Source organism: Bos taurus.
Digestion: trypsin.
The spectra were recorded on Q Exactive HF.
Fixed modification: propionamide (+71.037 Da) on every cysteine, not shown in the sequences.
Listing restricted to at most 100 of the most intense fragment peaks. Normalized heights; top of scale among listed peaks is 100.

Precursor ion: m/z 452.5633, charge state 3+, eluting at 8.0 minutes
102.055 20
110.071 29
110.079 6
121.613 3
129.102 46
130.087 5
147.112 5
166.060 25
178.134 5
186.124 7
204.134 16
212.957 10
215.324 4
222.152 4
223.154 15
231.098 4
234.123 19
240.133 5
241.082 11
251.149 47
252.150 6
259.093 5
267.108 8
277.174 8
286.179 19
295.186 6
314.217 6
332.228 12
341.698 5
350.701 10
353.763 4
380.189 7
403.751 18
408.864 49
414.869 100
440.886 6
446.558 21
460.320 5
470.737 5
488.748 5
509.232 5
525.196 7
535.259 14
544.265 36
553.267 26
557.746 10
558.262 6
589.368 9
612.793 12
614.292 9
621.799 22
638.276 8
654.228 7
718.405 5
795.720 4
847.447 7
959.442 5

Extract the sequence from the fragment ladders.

With a charge of 3+, the precursor at m/z 452.5633 amounts to 1354.668 Da as a neutral molecule.

From the C-terminus, the y series, with water plus one proton (19.018) as its origin:
y1 147.112: +128.094 = K
y2 204.134: +57.022 = G
y3 332.228: +128.094 = K
y4 460.320: +128.092 = K
y5 589.368: +129.048 = E
y6 718.405: +129.037 = E
y7 847.447: +129.042 = E
MH+ exceeds the last y ion by 508.23, corresponding to a gap (residues unknown)

b fragments, read from the N-terminus, starting with one proton (1.007):
b2 251.149: +250.142 = tentatively H + L/I, order unknown
b3 380.189: +129.040 = E
b4 509.232: +129.043 = E
b5 638.276: +129.044 = E

These steps get as far as [250.142 Da]EEEEEKKGK, leaving the gaps open.

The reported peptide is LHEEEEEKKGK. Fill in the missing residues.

250.142: LH, 250.143 by calculation
Calculated mass 1354.673 Da; observed 1354.668 Da.

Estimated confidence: confident, 99%
Identified fragments: 414.869 (y10³⁺), 251.149 (b2), 129.102 (y1-H2O), 544.265 (y9-H2O²⁺), 110.071 (imm(H)), 553.267 (y9²⁺), 621.799 (y10²⁺), 446.558 (precursor-H2O³⁺), 102.055 (imm(E)), 286.179 (y5-H2O²⁺), 204.134 (y2), 223.154 (a2), 332.228 (y3), 612.793 (y10-H2O²⁺), 241.082 (internal EE-H2O), 350.701 (y6-H2O²⁺), 589.368 (y5), 638.276 (b5), 267.108 (internal HE), 186.124 (y2-H2O), 847.447 (y7), 380.189 (b3), 314.217 (y3-H2O), 295.186 (y5²⁺), 147.112 (y1), 718.405 (y6), 488.748 (y8²⁺), 259.093 (internal EE), 509.232 (b4), 460.320 (y4), 130.087 (y1-NH3), 231.098 (internal EE-CO), 222.152 (y4-NH3²⁺)